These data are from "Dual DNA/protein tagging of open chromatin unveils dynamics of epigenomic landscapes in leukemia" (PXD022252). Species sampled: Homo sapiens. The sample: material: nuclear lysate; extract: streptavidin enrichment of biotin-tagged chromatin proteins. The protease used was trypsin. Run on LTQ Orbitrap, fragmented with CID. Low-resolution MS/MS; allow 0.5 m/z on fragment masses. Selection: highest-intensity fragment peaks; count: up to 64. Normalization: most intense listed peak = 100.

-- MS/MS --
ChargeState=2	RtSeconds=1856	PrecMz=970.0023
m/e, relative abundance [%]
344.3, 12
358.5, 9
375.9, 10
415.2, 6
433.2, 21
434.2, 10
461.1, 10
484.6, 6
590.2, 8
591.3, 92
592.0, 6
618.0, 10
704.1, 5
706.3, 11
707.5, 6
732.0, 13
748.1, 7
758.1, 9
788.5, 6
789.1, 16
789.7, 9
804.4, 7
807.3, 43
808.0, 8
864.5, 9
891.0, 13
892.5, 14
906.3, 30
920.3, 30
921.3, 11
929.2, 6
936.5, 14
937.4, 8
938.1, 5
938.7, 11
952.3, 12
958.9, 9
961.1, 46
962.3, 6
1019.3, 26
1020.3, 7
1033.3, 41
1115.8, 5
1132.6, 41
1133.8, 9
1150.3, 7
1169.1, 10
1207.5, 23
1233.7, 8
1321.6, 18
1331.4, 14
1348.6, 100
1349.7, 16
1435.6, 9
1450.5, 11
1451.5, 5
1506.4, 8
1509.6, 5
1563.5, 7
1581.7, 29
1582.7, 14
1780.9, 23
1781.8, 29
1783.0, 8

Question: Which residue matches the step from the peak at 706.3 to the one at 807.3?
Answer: The separation is 101.0, consistent with threonine (T) at residue mass 101.0.

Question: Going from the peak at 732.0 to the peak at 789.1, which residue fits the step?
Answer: The gap amounts to 57.1; the matching residue is glycine (G) at residue mass 57.0.

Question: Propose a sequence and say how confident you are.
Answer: (tmt)-QMENGMLVTDSAGK(tmt)
Confidence: confident
Next best: n/a

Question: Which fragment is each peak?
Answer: 1348.6 is b10, 591.3 is y4, 961.1 is parent-H2O++, 807.3 is y6, 1033.3 is b7, 1132.6 is b8, 920.3 is b6, 906.3 is y7, 1581.7 is y13, 1019.3 is y8, 1207.5 is y10, 433.2 is y2, 1321.6 is y11, 789.1 is b5, 1349.7 is b10 iso1, 1331.4 is b10-NH3, 1582.7 is y13 iso1, 732.0 is b4, 706.3 is y5, 921.3 is b6 iso1, 1450.5 is y12, 461.1 is a2, 375.9 is y1, 618.0 is b3, 1435.6 is b11, 1133.8 is b8 iso1, 1233.7 is b9, 590.2 is a3, 1506.4 is b12, 1150.3 is y9, 1020.3 is y8 iso1, 707.5 is y5 iso1, 415.2 is y2-H2O, 704.1 is a4, 1451.5 is y12 iso1

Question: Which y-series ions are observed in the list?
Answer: y1, y2, y4, y5, y6, y7, y8, y9, y10, y11, y12 and y13.

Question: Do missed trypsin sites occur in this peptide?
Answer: None.

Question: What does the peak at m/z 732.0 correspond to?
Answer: m/z 732.0 corresponds to b4, i.e. the first 4 residues (QMEN), charge 1+.

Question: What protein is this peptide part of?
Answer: Multidrug resistance-associated protein 1 (ABCC1, P33527), residues 895 to 908.